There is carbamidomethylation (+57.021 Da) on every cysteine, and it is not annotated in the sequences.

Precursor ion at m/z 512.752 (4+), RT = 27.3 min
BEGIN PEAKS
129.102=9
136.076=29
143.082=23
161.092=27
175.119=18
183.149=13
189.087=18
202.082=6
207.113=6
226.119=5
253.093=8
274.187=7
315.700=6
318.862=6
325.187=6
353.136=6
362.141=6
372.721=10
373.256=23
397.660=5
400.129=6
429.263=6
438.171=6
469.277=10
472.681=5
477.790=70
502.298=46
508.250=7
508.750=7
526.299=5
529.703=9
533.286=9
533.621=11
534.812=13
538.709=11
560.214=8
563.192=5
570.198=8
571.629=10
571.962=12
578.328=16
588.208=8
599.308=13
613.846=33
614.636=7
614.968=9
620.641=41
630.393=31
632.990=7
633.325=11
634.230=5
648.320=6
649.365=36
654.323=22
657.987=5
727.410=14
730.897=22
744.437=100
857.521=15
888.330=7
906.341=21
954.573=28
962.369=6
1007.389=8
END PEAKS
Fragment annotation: y(1) 175.119, y(2) 274.187, y(3) 373.256, y(4) 502.298, y(5) 630.393, y(5)^2+ 315.700, y(6) 744.437, y(6)^2+ 372.721, y(7) 857.521, y(7)^2+ 429.263, y(8) 954.573, y(8)^2+ 477.790, y(8)^3+ 318.862, y(9)^2+ 534.812, y(10)^2+ 578.328, y(11)^2+ 613.846, y(12)^2+ 649.365, y(13)^2+ 730.897, y(14)^3+ 533.286, y(15)^3+ 571.629, y(16)^3+ 620.641, y(17)^3+ 654.323, b(2) 189.087, b(5) 588.208, y(6)-NH3 727.410, y(8)-NH3^2+ 469.277, y(9)-NH3^2+ 526.299, b(5)-H2O 570.198, b(8)-H2O^2+ 438.171, b(9)-H2O 962.369, b(10)-H2O^2+ 538.709, a(2) 161.092, a(5) 560.214, prec-H2O^4+ 508.250, internal-AA 143.082, internal-SN 202.082, internal-DH 253.093, internal-NPL 325.187, internal-M[Oxidation]DH 400.129, internal-M[Oxidation]DHY 563.192, Y immonium 136.076, y(14)^3+ isotope 533.621, y(15)^3+ isotope 571.962
Best match: STM[Oxidation]DHYAASNPLNKEVVR, 99%
Mods: oxidation on M3
Formula: C86H138N26O30S
Matched intensity: 83%
Bond coverage: 17 of 17
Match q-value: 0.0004
Protein match: Cytochrome bd-I ubiquinol oxidase subunit 2 (cydB, P0ABK4)
Residues: 233-250
Neutral mass: 2046.979 Da

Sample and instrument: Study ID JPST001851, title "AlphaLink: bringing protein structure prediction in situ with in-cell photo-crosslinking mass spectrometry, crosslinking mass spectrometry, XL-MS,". The analysed material came from Escherichia coli. Experimental condition: run type: fraction series; strain: K12; material: cells; treatment: photo-leucine labelling and in-cell UV crosslinking; dose: 0.75 mM photo-leucine; time: 22 h growth; medium: M9 minimal medium with 0.2% glucose; extract: membrane fraction, crosslinked peptides enriched by SCX and SEC; fraction: SCX20_SEC10. The protease used was trypsin. MS used: Orbitrap Fusion Lumos.